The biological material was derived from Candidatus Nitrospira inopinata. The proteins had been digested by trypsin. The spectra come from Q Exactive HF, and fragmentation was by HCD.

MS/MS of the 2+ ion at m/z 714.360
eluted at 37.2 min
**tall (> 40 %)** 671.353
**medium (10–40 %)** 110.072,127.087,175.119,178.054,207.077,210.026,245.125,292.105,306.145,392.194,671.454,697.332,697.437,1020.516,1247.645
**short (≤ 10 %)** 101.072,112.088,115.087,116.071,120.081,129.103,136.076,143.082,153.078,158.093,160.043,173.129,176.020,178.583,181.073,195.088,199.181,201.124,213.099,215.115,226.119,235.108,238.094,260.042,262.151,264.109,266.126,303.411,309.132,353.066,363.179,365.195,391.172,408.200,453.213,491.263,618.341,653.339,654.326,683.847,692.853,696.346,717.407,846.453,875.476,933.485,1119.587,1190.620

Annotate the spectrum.
110.07 -> Imm-H | 112.09 -> Imm-R-NH3 | 153.08 -> a1 | 158.09 -> y1-NH3 | 175.12 -> y1 | 181.07 -> b1 | 238.09 -> b2 | 309.13 -> b3 | 408.20 -> b4 | 618.34 -> y6 | 717.41 -> y7 | 846.45 -> y8 | 933.49 -> y9 | 1020.52 -> y10 | 1119.59 -> y11 | 1190.62 -> y12 | 1247.65 -> y13

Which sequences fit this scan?
1) (+43.01)-HGAVSSEVAAVMAR, highly likely, 90%

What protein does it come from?
CinA-like protein (cinA, A0A0S4KW91), residues 339 to 352.

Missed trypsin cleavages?
Zero missed sites.